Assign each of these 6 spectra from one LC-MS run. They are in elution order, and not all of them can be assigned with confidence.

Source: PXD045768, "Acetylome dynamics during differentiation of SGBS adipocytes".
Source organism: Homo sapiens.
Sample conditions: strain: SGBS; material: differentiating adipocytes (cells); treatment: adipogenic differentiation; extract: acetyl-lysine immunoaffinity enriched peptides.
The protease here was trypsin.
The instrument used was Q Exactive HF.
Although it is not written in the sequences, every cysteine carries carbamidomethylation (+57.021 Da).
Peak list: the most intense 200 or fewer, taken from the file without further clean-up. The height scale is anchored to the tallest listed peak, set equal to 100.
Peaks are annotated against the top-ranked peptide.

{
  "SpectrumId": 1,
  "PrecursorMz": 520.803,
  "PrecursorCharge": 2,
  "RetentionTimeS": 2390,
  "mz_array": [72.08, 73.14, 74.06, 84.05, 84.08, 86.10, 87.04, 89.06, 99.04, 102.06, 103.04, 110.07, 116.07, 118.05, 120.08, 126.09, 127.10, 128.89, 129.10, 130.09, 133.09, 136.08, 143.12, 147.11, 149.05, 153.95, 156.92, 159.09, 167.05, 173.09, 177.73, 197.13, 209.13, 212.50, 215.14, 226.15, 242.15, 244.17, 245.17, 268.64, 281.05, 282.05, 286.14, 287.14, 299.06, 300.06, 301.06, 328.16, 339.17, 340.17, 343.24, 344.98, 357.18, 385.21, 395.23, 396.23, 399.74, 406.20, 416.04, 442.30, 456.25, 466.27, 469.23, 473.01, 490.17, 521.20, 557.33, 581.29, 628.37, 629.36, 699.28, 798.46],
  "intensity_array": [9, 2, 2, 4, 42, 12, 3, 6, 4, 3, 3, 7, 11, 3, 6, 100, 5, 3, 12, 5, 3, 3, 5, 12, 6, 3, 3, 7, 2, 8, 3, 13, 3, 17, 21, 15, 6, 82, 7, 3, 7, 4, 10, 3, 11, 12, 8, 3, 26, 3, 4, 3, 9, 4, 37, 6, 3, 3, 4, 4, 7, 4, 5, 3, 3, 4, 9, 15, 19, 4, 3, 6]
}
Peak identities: 147.11 (y1), 244.17 (y2), 442.30 (y4), 557.33 (y5), 628.37 (y6), 399.74 (y7++), 129.10 (y1-H2O), 130.09 (y1-NH3), 226.15 (y2-H2O), 395.23 (b3-H2O), 466.27 (b4-H2O), 581.29 (b5-H2O), 102.06 (a1), 215.14 (a2), 286.14 (internal ADV), 357.18 (internal K[Acetyl]AD), 385.21 (internal ADVV), 456.25 (internal K[Acetyl]ADV), 72.08 (Imm-V), 84.05 (Imm-E-H2O), 84.08 (Imm-K-NH3), 86.10 (Imm-L/I), 126.09 (Imm-K(ac)-NH3), 143.12 (Imm-K(ac)), 127.10 (Imm-K(ac)-NH3 13C), 245.17 (y2 13C), 287.14 (internal ADV 13C), 396.23 (b3-H2O 13C)
Sequence: ELK[Acetyl]ADVVPK [99%]
Protein match: Peptidyl-prolyl cis-trans isomerase F, mitochondrial (PPIF, P30405)
Taxon: Homo sapiens

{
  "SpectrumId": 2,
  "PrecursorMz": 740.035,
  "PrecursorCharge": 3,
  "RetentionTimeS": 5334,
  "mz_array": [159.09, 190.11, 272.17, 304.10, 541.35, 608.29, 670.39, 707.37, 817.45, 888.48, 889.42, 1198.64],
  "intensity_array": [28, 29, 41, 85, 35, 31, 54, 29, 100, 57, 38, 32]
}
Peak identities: 272.17 (y2), 541.35 (y4), 670.39 (y5), 817.45 (y6), 888.48 (y7), 889.42 (b8)
Sequence: DGHFTLFAPTNEAFEK[Formyl]LPR [40%]

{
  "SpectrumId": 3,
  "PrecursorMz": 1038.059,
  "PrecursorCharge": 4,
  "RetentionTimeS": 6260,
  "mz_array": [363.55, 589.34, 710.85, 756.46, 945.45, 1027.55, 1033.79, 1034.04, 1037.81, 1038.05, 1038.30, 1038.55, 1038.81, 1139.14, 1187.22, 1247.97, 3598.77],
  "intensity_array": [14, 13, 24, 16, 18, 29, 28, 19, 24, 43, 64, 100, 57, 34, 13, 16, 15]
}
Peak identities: 1037.81 (prec++++), 1038.05 (prec++++ 13C), 1038.30 (prec++++ 13C2), 1038.55 (prec++++ 13C3)
Sequence: K[Acetyl]DGNASGTTLLEALDCILPPTRPTDKPLRLPLQDVYK as its M+1 isotope [20%]; KDGNASGTTLLEALDCILPPTRPTDK[Acetyl]PLRLPLQDVYK as its M+1 isotope [20%]; KDGNASGTTLLEALDCILPPTRPTDKPLRLPLQDVYK[Acetyl] as its M+1 isotope [15%]

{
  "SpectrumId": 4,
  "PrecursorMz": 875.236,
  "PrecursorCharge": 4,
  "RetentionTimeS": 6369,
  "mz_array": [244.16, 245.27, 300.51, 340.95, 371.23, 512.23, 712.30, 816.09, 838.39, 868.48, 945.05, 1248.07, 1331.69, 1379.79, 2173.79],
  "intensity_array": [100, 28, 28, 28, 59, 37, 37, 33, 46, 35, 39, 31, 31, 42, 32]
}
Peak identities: 244.16 (y2), 868.48 (y8), 945.05 (y17++), 371.23 (b3), 1331.69 (b11), 512.23 (internal PGEEV)
Sequence: SLK[Acetyl]NLQLDYVDLYLIHFPVSVKPGEEVIPK as its M+2 isotope [60%]

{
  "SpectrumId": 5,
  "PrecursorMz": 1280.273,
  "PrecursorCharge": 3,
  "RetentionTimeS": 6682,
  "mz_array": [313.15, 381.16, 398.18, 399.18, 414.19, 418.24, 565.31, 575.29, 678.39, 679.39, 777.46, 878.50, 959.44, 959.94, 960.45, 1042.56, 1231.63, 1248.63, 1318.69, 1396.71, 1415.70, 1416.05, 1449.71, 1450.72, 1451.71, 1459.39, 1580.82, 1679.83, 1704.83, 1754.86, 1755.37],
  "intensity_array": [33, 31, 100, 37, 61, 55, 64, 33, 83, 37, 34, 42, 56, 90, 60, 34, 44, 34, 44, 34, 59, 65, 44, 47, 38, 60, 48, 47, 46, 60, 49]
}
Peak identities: 418.24 (y4), 565.31 (y5), 678.39 (y6), 777.46 (y7), 878.50 (y8), 1318.69 (y11), 1449.71 (y12), 1679.83 (y14), 398.18 (b3), 381.16 (b3-NH3), 399.18 (b3 13C), 679.39 (y6 13C), 1450.72 (y12 13C), 1451.71 (y12 13C2)
Sequence: NPWPNVDAHSGVLLQYYGM[Oxidation]TEMNYYTVLFGVSR as its M+1 isotope [80%]

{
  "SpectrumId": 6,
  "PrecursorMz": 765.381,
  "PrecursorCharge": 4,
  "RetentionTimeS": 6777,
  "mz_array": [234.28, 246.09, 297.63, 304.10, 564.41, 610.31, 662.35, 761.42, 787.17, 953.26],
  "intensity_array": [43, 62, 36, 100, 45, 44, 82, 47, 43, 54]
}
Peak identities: 662.35 (y5), 761.42 (y6), 246.09 (b2)
Sequence: NMDPLNDNIATLLHQSSDK[Acetyl]FVSELWK as its M+1 isotope [60%]